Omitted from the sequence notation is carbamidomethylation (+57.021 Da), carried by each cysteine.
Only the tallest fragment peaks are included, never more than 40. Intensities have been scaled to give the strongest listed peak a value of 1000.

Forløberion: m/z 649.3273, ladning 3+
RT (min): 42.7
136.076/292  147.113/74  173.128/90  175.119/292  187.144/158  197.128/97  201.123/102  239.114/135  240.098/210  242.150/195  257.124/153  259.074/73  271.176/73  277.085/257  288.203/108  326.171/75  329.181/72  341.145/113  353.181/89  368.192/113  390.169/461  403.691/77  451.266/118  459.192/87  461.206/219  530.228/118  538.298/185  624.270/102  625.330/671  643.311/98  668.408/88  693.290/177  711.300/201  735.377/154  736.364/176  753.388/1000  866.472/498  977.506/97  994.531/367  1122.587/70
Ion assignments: 136.076 imm. Y | 173.128 SL-CO internal | 175.119 y1 | 201.123 SL internal | 242.150 LQ internal | 257.124 QQ internal | 259.074 b2-H2O | 271.176 y2-NH3 | 277.085 b2 | 288.203 y2 | 326.171 b3-CH4SO | 329.181 SLQ internal | 368.192 y6-H2O++ | 390.169 b3 | 451.266 y3 | 461.206 b4 | 538.298 y4 | 624.270 b5 | 625.330 y5 | 693.290 b6-H2O | 711.300 b6 | 735.377 y6-H2O | 736.364 y6-NH3 | 753.388 y6 | 866.472 y7 | 977.506 y8-NH3 | 994.531 y8 | 1122.587 y9
Best match: M(+15.99)EIAYSLQQIQSSYIR (confident)
Elemental formula: C85H136N22O28S
Calculated monoisotopic mass: 1944.9615 Da
Error: -0.7 ppm
Intensity explained: 83%
Bonds covered: 14 of 15
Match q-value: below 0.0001
Protein: Aminotransferase (VSAL_II0078, B6EQ64)
Position in protein: 1-16

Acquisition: Sample from Aliivibrio salmonicida LFI1238. Conditions of this sample: strain: LFI1238; medium: minimal medium with 1% beta-chitin as sole carbon source; time: mid-exponential phase. Enzyme used for proteolysis: trypsin. Fragmentation: HCD; instrument: Q Exactive.